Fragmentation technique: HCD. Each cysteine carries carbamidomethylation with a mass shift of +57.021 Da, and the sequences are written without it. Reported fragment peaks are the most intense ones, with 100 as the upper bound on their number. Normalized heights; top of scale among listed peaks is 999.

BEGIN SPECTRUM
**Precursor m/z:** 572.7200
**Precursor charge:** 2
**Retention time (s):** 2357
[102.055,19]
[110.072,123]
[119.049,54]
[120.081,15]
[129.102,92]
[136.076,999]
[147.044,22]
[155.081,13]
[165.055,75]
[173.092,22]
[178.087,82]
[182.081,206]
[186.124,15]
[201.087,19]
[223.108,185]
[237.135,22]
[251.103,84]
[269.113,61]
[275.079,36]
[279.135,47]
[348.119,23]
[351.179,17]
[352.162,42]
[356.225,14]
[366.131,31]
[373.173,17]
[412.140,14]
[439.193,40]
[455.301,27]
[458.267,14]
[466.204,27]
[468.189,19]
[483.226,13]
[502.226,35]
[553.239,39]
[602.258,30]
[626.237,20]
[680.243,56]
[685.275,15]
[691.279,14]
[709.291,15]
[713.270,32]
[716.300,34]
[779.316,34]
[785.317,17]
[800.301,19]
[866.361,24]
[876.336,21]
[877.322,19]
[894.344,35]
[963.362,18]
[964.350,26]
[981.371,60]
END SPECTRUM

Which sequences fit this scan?
YSDVHNCSY
Estimated confidence: firm, 99%
Lower-ranked matches: none

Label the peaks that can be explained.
{"110.072": "Imm-H", "136.076": "Imm-Y", "182.081": "y1", "223.108": "a2", "237.135": "int(VH)", "251.103": "b2", "269.113": "y2", "275.079": "int(NC)", "348.119": "b3-H2O", "351.179": "int(VHN)", "352.162": "int(DVH)", "366.131": "b3", "412.140": "int(HNC)", "439.193": "int(SDVH)", "466.204": "int(DVHN)", "602.258": "b5", "680.243": "y5", "716.300": "b6", "779.316": "y6", "876.336": "b7", "877.322": "y7-NH3", "894.344": "y7", "963.362": "b8", "964.350": "y8-NH3", "981.371": "y8"}

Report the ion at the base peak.
m/z 136.076 is labelled Imm-Y, which refers to the immonium ion of tyrosine.

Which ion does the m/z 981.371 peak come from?
mz=981.371; ion=y8; description=the last 8 residues (SDVHNCSY), charge 1+